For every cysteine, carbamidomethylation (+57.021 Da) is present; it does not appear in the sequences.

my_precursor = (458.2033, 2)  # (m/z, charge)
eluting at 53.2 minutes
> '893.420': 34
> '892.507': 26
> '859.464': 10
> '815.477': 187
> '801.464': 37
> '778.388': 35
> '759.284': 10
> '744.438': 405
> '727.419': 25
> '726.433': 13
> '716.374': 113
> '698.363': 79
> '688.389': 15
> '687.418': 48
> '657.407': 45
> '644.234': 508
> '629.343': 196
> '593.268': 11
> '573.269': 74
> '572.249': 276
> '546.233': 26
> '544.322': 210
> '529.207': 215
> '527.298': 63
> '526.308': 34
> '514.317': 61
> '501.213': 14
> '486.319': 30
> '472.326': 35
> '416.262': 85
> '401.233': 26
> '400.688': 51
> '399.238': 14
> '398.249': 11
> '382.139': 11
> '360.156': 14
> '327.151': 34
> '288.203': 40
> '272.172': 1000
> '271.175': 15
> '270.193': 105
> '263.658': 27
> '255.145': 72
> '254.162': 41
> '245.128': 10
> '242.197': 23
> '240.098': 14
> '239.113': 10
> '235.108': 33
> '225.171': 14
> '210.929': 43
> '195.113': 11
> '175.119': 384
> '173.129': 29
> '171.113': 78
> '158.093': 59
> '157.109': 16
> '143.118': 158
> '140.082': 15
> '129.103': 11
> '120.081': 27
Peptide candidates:
1. DFPFDPR, carrying a sodium ion in place of a proton (+21.982 Da) at an undetermined site [very likely, 90%]
Protein match: Twin-arginine translocation signal domain protein (BruAb1_0518, Q57EM5) | Position in protein: 101-107 | Taxon: Brucella abortus | Observed mass: 914.392 Da
Marked peaks: immonium F at 120.08, y1-H2O at 157.11, y1-NH3 at 158.09, y1 at 175.12, int FP at 245.13, y2-H2O at 254.16, y2-NH3 at 255.15, y2 at 272.17, int PFD at 360.16, b3 at 382.14, a4 at 501.21, b4 at 529.21, b5 at 644.23, y6 at 778.39

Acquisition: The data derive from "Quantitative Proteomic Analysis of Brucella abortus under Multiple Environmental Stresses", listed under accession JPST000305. organism=Brucella abortus. Recorded for this sample: strain: 104-M; material: cells. The digesting enzyme was trypsin. Spectra were acquired on Q Exactive.